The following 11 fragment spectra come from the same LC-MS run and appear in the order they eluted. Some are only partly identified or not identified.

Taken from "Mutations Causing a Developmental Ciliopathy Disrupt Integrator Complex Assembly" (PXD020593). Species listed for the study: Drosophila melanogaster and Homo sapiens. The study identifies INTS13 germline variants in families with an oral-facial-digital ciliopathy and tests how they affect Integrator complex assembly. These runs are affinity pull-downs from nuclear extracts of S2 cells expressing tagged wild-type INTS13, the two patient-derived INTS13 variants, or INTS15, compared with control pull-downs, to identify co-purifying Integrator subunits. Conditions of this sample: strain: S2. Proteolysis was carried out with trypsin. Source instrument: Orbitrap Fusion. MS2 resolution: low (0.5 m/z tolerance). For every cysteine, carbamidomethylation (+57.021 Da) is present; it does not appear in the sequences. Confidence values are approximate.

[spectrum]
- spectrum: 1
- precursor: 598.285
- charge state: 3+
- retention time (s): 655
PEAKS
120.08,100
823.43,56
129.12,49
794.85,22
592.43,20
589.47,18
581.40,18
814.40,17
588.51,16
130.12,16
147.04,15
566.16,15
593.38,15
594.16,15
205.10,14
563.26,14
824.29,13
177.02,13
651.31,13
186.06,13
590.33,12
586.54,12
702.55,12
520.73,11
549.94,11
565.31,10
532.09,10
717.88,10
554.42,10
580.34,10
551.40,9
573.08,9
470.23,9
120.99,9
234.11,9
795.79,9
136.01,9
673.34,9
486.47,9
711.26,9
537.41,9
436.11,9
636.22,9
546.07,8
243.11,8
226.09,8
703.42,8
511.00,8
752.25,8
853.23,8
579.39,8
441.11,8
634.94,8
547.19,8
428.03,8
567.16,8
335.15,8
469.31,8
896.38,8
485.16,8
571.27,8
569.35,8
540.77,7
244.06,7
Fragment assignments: y1 at 147.04, y2 at 234.11, y3 at 335.15, y4 at 436.11, y6 at 651.31, y9^2 at 469.31, y11^2 at 581.40, y13^2 at 702.55, y15^2 at 794.85, y16^2 at 823.43, b2 at 205.10, y1-H2O at 129.12, b5-H2O at 485.16, a2 at 177.02, y7 or b7-NH3 at 752.25, prec-H2O^3 at 592.43, imm. F at 120.08
Interpretation: FGGQLEHSANTSQTTSK
Reliability: 99%
Calculated monoisotopic mass: 1791.8388 Da

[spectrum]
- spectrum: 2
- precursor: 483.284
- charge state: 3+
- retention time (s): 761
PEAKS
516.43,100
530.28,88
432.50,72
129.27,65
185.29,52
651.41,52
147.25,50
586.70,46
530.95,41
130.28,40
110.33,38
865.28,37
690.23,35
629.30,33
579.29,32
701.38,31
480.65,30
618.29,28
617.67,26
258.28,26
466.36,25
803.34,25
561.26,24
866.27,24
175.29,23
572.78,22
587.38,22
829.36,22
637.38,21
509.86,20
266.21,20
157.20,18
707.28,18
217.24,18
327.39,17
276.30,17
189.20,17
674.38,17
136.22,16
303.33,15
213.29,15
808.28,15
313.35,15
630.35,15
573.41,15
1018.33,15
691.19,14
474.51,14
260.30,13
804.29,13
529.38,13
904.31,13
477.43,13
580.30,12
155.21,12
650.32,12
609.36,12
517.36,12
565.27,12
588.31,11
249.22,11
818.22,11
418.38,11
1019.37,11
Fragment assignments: y1 at 147.25, y2 at 276.30, b2 at 313.35, b2^2 at 157.20, b5^2 at 327.39, b7^2 at 432.50, b8^2 at 480.65, b9^2 at 530.28, b10^2 at 586.70, b11^2 at 651.41, a1 or y1-H2O at 129.27, prec-H2O^3 at 477.43
Interpretation: RRPNEPLPVIEK
Reliability: 99%
Calculated monoisotopic mass: 1446.8307 Da

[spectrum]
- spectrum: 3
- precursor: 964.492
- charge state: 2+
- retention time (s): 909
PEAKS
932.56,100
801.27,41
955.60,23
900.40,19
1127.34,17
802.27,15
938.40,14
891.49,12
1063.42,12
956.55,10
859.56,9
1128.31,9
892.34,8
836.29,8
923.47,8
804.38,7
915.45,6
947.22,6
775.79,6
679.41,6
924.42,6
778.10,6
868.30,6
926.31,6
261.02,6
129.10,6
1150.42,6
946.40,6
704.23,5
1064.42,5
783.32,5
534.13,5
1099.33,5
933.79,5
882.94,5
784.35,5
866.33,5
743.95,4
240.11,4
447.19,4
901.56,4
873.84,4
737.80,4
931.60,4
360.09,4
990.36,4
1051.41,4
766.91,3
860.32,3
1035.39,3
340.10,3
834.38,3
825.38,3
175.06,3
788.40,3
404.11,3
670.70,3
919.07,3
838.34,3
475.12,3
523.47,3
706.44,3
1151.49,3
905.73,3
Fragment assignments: y2 at 261.02, y3 at 360.09, y4 at 447.19, y5 at 534.13, y7 at 704.23, y8 at 801.27, y9 at 938.40, y10 at 1051.41, y11 at 1150.42, y15^2 at 836.29, y16^2 at 900.40, b3 at 404.11, b6 at 778.10, b8 at 990.36, b9 at 1127.34, y8-H2O at 783.32, b2-NH3 at 240.11, a4 at 475.12, b16^2 or y16-H2O^2 at 891.49, prec-H2O^2 at 955.60, y8 iso1 at 802.27, b9 iso1 at 1128.31, y11 iso1 at 1151.49
Interpretation: KQM[+15.9949]VCDVLHPGLSSVNK
Reliability: 99%
Calculated monoisotopic mass: 1926.9656 Da
Organism: Drosophila melanogaster

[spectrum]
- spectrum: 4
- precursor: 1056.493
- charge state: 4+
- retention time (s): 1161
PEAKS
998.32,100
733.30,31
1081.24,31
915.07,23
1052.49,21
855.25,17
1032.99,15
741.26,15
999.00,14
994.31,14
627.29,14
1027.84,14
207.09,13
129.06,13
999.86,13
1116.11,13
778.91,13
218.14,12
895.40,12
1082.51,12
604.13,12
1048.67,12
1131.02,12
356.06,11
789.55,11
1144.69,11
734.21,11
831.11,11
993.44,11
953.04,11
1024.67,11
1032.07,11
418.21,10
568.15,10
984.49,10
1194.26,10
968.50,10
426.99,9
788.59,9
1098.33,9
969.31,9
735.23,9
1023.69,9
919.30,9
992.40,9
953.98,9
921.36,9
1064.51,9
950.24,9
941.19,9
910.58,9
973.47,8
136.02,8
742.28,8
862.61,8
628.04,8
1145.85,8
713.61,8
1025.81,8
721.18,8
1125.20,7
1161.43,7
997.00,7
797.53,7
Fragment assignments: y2 at 218.14, y4 at 418.21, y6 at 604.13, y7 at 741.26, y9 at 968.50, y12^2 at 627.29, y14^2 at 733.30, y15^2 at 797.53, y19^2 at 997.00, y21^2 at 1081.24, y21^3 at 721.18, b15^2 at 831.11, b16^2 at 895.40, b17^2 at 953.04, b19^2 at 1032.07, b22^2 at 1144.69, b23^2 at 1194.26, b33^3 at 1161.43, y1-H2O at 129.06, a2 at 207.09, y25^3 or y16^2 at 855.25, imm. Y at 136.02, y7 iso1 at 742.28
Interpretation: YAPEEAKEDVAEAKEEDASPAGVQDQPDGVENLHSVAEAK
Reliability: 90%
Calculated monoisotopic mass: 4221.9462 Da
Organism: Drosophila melanogaster

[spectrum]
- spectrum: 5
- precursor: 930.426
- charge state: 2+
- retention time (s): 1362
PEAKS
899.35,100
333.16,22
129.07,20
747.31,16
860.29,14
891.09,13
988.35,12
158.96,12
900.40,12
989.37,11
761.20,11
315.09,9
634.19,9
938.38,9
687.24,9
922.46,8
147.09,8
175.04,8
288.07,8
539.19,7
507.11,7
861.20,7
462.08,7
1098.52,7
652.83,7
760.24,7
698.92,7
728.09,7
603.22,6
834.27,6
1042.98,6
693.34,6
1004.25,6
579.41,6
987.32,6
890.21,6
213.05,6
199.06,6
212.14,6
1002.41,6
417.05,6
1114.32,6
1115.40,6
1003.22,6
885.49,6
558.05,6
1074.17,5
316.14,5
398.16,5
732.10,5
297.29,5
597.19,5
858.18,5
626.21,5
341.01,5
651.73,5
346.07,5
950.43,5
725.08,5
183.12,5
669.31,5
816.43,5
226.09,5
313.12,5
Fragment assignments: y1 at 175.04, y2 at 288.07, y3 at 417.05, y4 at 603.22, y6 at 761.20, y7 at 860.29, y9 at 988.35, b5-H2O at 539.19, b6-NH3 at 597.19, b7-H2O at 725.08, a2 at 199.06, imm. W at 158.96, y7 iso1 at 861.20
Interpretation: EPTNDGEEGAVASWELR
Reliability: 90%
Calculated monoisotopic mass: 1858.8333 Da
Organism: Drosophila melanogaster

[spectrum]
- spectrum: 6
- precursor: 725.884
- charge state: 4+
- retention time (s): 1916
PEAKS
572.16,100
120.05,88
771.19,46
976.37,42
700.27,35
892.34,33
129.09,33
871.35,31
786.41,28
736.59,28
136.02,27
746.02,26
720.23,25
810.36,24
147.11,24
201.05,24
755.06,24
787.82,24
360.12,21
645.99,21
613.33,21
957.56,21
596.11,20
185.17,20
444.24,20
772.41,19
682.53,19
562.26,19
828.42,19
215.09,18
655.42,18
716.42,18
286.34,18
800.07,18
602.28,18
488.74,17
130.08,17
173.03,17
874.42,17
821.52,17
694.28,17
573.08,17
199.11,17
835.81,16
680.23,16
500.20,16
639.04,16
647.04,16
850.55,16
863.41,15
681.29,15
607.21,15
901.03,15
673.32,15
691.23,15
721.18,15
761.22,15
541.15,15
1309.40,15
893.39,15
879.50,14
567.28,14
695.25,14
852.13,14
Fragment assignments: y1 at 147.11, y7 at 786.41, y12^2 at 655.42, y13^2 at 691.23, y14^2 at 755.06, y16^2 at 892.34, y1-H2O at 129.09, b13^2 or b7 at 761.22, imm. F at 120.05
Interpretation: IGSVQEFNELFQQALDSHAEGIVLKK
Reliability: 75%
Alternative assignments: none of these 25%

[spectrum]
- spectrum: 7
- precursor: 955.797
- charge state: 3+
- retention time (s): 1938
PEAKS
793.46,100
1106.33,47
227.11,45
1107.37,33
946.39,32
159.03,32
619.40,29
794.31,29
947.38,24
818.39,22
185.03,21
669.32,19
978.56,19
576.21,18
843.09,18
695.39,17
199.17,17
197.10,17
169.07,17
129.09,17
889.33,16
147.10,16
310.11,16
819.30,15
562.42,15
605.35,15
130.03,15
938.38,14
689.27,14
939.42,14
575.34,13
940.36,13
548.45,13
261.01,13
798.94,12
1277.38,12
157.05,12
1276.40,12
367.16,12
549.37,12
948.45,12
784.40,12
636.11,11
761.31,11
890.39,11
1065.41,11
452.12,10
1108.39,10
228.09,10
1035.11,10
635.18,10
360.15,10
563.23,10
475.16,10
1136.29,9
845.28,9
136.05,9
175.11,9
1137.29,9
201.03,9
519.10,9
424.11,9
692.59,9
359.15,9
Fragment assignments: y1 at 147.10, y3 at 359.15, y5 at 575.34, y7 at 761.31, y8 at 818.39, y9 at 889.33, y10 at 946.39, y11 at 1106.33, y12^2 at 635.18, b2 at 185.03, b9 at 938.38, b11^2 at 619.40, b14^2 at 798.94, y1-H2O at 129.09, a2 at 157.05, imm. Y at 136.05, imm. W at 159.03, y8 iso1 at 819.30, y9 iso1 at 890.39, y10 iso1 at 947.38, y11 iso1 at 1107.37
Interpretation: SPPGKDDQLWLVMEYCGAGSVTDLVK
Reliability: 99%
Calculated monoisotopic mass: 2864.3725 Da

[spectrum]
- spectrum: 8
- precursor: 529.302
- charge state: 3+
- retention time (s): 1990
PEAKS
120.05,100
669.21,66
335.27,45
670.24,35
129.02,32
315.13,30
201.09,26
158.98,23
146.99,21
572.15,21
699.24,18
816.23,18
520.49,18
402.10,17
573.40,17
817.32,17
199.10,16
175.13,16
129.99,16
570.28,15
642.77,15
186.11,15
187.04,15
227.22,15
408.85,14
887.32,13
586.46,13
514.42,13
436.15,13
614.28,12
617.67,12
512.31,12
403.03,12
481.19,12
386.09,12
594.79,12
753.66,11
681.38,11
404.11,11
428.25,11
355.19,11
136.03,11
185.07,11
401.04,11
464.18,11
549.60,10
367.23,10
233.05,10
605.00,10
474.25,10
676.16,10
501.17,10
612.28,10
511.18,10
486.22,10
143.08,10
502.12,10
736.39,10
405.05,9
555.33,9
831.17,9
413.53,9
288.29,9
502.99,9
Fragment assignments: y1 at 146.99, y3 at 315.13, y4 at 402.10, y6 at 572.15, y7 at 669.21, y7^2 at 335.27, y8 at 816.23, y8^2 at 408.85, y9 at 887.32, y15^2 at 736.39, b4 at 386.09, b7 at 699.24, y1-H2O at 129.02, imm. F at 120.05, y7 iso1 at 670.24
Interpretation: NAISSLLAFPGLSPAK
Reliability: 99%
Calculated monoisotopic mass: 1584.8875 Da
Organism: Drosophila melanogaster

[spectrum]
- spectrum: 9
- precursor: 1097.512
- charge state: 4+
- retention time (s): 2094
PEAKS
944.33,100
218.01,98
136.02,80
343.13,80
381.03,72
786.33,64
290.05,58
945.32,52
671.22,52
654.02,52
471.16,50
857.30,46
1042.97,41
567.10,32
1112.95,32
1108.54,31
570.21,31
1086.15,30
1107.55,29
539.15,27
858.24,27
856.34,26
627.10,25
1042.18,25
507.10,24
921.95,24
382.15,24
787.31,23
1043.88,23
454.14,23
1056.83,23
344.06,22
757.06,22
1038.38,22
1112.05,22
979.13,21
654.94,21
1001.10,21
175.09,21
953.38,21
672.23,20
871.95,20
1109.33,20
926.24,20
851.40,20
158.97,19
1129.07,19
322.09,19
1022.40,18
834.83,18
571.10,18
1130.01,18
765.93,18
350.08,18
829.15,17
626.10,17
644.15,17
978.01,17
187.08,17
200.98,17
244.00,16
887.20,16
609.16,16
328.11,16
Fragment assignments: y1 at 175.09, y3 at 343.13, y4 at 471.16, y5 at 570.21, y6 at 671.22, y7 at 786.33, y8 at 857.30, y9 at 944.33, y10 at 1107.55, b2 at 218.01, b3 at 381.03, b4 at 567.10, b5 at 654.02, y4-NH3 at 454.14, a4 at 539.15, a5 at 626.10, imm. Y at 136.02, imm. W at 158.97, b3 iso1 at 382.15, b5 iso1 at 654.94, y6 iso1 at 672.23, y7 iso1 at 787.31, y8 iso1 at 858.24, y9 iso1 at 945.32
Interpretation: GCYWSPDGTCLLVPVHLDGMHVIEMPSDLYSADTVQPAR
Reliability: 90%
Calculated monoisotopic mass: 4386.0218 Da
Organism: Drosophila melanogaster

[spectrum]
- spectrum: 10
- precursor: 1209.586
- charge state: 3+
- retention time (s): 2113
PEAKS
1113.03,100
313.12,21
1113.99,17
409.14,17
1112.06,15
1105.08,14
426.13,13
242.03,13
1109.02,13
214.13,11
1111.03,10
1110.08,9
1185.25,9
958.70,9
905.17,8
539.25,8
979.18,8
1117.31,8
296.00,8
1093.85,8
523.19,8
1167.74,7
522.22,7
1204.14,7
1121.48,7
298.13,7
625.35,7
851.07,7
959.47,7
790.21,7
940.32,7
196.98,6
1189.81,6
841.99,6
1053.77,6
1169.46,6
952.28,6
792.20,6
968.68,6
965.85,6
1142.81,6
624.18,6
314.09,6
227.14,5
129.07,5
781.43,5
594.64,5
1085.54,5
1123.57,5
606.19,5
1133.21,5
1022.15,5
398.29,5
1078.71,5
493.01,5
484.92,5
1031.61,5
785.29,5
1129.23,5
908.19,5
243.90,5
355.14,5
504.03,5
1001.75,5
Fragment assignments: y10^2 at 624.18, y19^2 at 1105.08, y20^2 at 1169.46, b2 at 242.03, b3 at 313.12, b4 at 426.13, b5 at 539.25, b4-NH3 at 409.14, b5-NH3 at 522.22, a2 at 214.13
Interpretation: QLAILLNDFNFECIGTAQTDDENVICESLKR
Reliability: 90%
Calculated monoisotopic mass: 3625.7392 Da
Organism: Drosophila melanogaster

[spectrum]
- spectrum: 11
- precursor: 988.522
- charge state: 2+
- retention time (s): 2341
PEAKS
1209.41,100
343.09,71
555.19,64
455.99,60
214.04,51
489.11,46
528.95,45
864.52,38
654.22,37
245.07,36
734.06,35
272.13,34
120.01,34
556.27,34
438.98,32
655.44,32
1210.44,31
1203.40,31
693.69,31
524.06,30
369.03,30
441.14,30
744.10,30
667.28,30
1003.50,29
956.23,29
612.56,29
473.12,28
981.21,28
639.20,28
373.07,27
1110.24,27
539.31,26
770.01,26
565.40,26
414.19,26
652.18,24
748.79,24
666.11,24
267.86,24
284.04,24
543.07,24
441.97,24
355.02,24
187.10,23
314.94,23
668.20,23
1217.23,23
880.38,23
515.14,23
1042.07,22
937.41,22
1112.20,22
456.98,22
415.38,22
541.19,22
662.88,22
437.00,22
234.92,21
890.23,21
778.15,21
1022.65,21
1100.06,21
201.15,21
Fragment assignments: y4 at 524.06, y11 at 1209.41, b2 at 214.04, b3 at 343.09, b4 at 455.99, b5 at 555.19, b6 at 654.22, b8 at 864.52, a3 at 314.94, imm. F at 120.01, b4 iso1 at 456.98, y11 iso1 at 1210.44
Interpretation: NVEIVVIPDAAIFAMMSR
Reliability: 90%
Calculated monoisotopic mass: 1975.0271 Da
Organism: Drosophila melanogaster